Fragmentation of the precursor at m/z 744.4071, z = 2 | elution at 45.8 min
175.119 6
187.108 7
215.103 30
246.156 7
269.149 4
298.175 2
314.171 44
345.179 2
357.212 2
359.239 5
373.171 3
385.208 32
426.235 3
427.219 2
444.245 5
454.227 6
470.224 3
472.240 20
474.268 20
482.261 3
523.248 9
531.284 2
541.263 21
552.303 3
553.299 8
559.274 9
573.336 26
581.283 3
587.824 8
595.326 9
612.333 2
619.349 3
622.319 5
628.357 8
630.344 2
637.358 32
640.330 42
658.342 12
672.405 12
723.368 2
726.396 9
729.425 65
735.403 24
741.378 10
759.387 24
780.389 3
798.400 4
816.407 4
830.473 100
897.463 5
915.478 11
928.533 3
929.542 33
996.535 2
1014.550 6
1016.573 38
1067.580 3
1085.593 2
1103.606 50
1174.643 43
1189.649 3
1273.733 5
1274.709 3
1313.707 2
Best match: DVVASSVTGVVDLAR - confident
Mods: none | Share of listed intensity explained: 89% | Bond coverage: 13 of 14 | Residues the ladder does not order: D1-V2
Matched peaks:
175.119 6 y1+
187.108 7 a2+
215.103 30 b2+
246.156 7 y2+
269.149 4 ?
298.175 2 ?
314.171 44 b3+
345.179 2 internal VASS
357.212 2 a4+
359.239 5 y3+
373.171 3 ?
385.208 32 b4+
426.235 3 ?
427.219 2 ?
444.245 5 a5+
454.227 6 b5-H2O+
470.224 3 ?
472.240 20 b5+
474.268 20 y4+
482.261 3 ?
523.248 9 ?
531.284 2 ?
541.263 21 b6-H2O+
552.303 3 y11++
553.299 8 ?
559.274 9 b6+
573.336 26 y5+
581.283 3 ?
587.824 8 y12++
595.326 9 ?
612.333 2 ?
619.349 3 ?
622.319 5 ?
628.357 8 y13-H2O++
630.344 2 a7+
637.358 32 y13++
640.330 42 b7-H2O+
658.342 12 b7+
672.405 12 y6+
723.368 2 ?
726.396 9 ?
729.425 65 y7+
735.403 24 prec-H2O++
741.378 10 b8-H2O+
759.387 24 b8+
780.389 3 ?
798.400 4 b9-H2O+
816.407 4 b9+
830.473 100 y8+
897.463 5 b10-H2O+
915.478 11 b10+
928.533 3 ?
929.542 33 y9+
996.535 2 b11-H2O+
1014.550 6 b11+
1016.573 38 y10+
1067.580 3 ?
1085.593 2 y11-H2O+
1103.606 50 y11+
1174.643 43 y12+
1189.649 3 ?
1273.733 5 ?
1274.709 3 ?
1313.707 2 ?

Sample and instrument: Recorded for this sample: run type: standard. Peptide fragmentation: HCD. Source: synthetic peptides.